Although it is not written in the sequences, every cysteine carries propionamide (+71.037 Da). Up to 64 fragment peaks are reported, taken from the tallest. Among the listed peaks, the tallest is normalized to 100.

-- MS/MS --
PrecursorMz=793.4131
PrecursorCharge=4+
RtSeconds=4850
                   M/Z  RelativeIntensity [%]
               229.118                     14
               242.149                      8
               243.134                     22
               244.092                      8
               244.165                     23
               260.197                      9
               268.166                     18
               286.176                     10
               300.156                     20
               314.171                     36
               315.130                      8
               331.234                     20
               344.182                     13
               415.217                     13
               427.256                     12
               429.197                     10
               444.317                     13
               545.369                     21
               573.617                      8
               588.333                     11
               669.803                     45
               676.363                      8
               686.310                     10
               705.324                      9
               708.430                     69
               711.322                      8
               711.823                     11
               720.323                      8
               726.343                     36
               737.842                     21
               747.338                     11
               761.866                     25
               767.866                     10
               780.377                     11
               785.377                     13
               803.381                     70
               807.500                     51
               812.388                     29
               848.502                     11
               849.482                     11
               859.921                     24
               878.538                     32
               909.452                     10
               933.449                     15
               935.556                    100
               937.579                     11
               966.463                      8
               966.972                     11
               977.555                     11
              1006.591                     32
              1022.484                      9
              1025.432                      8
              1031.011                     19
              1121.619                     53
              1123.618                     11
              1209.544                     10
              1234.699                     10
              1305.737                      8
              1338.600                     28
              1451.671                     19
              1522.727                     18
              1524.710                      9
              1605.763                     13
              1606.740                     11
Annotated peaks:
- y2, 260.20
- y3, 331.23
- y4, 444.32
- y5, 545.37
- y6, 708.43
- y7, 807.50
- y8, 878.54
- y9, 935.56
- y10, 1006.59
- y11, 1121.62
- y12, 1234.70
- y13, 1305.74
- b3, 314.17
- b4, 427.26
- b10, 1209.54
- b11, 1338.60
- b11++, 669.80
- b12, 1451.67
- b12++, 726.34
- b13, 1522.73
- b13++, 761.87
- b14++, 812.39
- b16++, 933.45
- b14-H2O, 1605.76
- b14-NH3, 1606.74
- b14-H2O++, 803.38
- b15-H2O++, 859.92
- a3, 286.18
- internal LD, 229.12
- internal EL, 243.13
- internal DAG, 244.09
- internal ALD, 300.16
- internal DAGA, 315.13
- internal TIE, 344.18
- internal ELAT, 415.22
- internal EALD, 429.20
First choice: LAELMEQHQEELATIEALDAGAVYTLALK, probability 0.99
PTMs: none
Molecular formula: C140H228N34O47S
Monoisotopic mass: 3169.6217 Da
Precursor mass error: +0.5 ppm
Share of listed intensity explained: 75%
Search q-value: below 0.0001
Protein: 10-formyltetrahydrofolate dehydrogenase (ALDH1L1, E1BMG9)
Location: 492-520
Neutral mass: 3169.623 Da
Stretches of unproven order: L1-E3, M5-E10, I15-E16, L28-K29

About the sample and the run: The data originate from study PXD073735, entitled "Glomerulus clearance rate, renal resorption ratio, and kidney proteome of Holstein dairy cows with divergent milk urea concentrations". Sample organism: Bos taurus. Conditions of this sample: strain: German Holstein; material: kidney cortex and medulla; medium: total mixed ration, 15% crude protein. Enzymatic digestion was performed using trypsin. The mass spectrometer used for acquisition was Q Exactive HF.